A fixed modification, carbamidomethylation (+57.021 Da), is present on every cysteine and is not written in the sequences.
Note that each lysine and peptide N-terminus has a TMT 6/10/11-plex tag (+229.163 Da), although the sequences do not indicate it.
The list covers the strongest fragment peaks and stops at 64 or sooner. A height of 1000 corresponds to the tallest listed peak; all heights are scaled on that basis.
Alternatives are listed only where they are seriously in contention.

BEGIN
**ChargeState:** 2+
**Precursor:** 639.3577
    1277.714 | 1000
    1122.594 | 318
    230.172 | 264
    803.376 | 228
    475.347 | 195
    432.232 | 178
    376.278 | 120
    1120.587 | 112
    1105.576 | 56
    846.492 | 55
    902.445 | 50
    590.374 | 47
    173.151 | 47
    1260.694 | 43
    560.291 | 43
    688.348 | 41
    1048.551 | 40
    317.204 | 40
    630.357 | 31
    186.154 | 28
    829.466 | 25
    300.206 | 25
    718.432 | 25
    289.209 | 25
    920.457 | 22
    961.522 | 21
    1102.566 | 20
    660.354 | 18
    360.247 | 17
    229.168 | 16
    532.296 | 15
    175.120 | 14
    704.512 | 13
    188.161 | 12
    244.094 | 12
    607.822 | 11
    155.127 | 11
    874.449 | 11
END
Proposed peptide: SDQQDVK
Probability correct: 0.99
Also possible: none in contention
Formula: C48[13C]8H94N12[15N]2O19 | Calculated monoisotopic mass: 1276.7029 Da | Error: -1.6 ppm | Matched intensity: 75% | Bond coverage: 6 of 6 | Source protein: Ubiquinol-cytochrome c reductase iron-sulfur subunit (qcrA, Q0K6A5) | Protein's organism: Cupriavidus necator | Neutral mass: 1276.701 Da | Order taken from the database: none
Explained peaks: intact tag at 230.172, a1 at 289.209, b1 at 317.204, y1 at 376.278, b2 at 432.232, y2 at 475.347, a3 at 532.296, b3 at 560.291, y3 at 590.374, precursor-H2O++ at 630.357, a4 at 660.354, b4 at 688.348, y4 at 718.432, b5 at 803.376, y5-NH3 at 829.466, y5 at 846.492, a6 at 874.449, b6 at 902.445, y6 at 961.522, precursor at 1277.714

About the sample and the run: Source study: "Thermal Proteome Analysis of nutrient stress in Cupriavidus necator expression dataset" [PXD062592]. The origin of the sample is Cupriavidus necator H16. Sample details: strain: H16; material: cells. The peptides come from proteins digested with trypsin. The instrument was Q Exactive. Where isotope peaks gave a fragment's charge, it was converted to its singly charged m/z.